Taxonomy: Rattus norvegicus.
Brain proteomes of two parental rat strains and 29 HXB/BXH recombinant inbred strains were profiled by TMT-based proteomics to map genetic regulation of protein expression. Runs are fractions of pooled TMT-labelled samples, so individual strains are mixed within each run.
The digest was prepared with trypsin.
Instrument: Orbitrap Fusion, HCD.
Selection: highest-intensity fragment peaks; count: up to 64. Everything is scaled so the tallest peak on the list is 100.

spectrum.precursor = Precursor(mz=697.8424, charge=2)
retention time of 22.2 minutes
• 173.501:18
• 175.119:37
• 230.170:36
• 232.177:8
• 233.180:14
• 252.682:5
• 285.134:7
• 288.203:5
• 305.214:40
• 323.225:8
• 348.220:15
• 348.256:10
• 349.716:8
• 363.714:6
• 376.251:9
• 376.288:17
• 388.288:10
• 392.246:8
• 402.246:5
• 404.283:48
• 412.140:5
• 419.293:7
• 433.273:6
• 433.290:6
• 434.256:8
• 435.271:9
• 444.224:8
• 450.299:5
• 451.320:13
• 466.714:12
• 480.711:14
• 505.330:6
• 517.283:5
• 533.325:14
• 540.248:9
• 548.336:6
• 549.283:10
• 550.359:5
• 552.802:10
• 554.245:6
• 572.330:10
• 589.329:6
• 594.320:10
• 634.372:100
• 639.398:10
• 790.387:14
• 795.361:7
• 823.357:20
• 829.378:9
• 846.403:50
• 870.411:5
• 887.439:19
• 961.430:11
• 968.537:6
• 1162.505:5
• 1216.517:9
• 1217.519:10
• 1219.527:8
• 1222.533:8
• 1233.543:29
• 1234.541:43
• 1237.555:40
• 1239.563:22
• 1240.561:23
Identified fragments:
- 175.119: y1 +R
- 288.203: y2 +L
- 435.271: y3 +F
- 572.330: y4 +H
- 846.403: y6 +NC[Carbamidomethyl]
- 961.430: y7 +D
- 434.256: b1 +[TMTpro]-E
- 549.283: b2 +D
- 823.357: b4 +NC[Carbamidomethyl]
- 480.711: b5++ +H
- 554.245: b6++ +F
- 829.378: y6-NH3
- 795.361: a4
- 305.214: whole tag
ID: [TMTpro]-EDNC[Carbamidomethyl]HFLR
Confidence: 99%
Molecular formula: C53[13C]7H92N16[15N]2O18S
Calculated monoisotopic mass: 1393.6733 Da
Mass error: -2.2 ppm
Cleavages seen: 6 of 7
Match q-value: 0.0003
Source protein: Rap guanine nucleotide exchange factor 4 (Rapgef4, D3KR63)
Location: 440-447
Protein's organism: Rattus norvegicus
Stretches of unproven order: N3-C4